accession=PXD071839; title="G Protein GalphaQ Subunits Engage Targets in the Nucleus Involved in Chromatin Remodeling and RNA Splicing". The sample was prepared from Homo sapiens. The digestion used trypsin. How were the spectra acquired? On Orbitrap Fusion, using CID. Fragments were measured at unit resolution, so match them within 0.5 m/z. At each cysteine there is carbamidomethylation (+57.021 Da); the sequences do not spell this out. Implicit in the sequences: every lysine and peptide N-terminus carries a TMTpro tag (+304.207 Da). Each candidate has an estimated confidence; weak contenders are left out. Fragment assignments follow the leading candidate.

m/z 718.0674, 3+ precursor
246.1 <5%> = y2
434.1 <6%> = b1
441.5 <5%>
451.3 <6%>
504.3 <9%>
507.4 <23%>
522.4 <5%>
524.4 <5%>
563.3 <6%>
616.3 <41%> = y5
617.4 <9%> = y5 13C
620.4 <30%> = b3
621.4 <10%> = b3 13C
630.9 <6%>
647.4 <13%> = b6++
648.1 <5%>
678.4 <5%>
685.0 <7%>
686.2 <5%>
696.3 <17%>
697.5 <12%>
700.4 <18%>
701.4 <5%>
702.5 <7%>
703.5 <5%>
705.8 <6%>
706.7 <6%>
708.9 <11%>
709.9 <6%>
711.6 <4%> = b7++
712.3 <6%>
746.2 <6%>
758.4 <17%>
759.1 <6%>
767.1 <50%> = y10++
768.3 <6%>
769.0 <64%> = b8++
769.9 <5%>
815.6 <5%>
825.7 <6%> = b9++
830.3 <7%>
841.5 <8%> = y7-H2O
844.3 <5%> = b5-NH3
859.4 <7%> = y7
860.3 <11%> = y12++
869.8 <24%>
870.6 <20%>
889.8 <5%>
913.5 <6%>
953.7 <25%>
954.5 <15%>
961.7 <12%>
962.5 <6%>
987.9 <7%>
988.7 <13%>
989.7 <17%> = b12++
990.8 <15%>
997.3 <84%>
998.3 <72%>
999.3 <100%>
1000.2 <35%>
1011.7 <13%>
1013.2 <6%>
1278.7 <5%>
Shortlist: {"EADQLKQDLQEAR": "almost certain"}
Molecular formula: C79[13C]14H156N22[15N]4O31 | Theoretical neutral mass: 2151.1781 Da | Precursor mass error: +1.1 ppm | Explained intensity: 29% | Bonds covered: 8 of 12 | From protein: Merlin (NF2, P35240) | Protein positions: 450-462 | Measured neutral mass: 2151.180 Da | Order taken from the database: A2-D3, Q4-K6, Q10-E11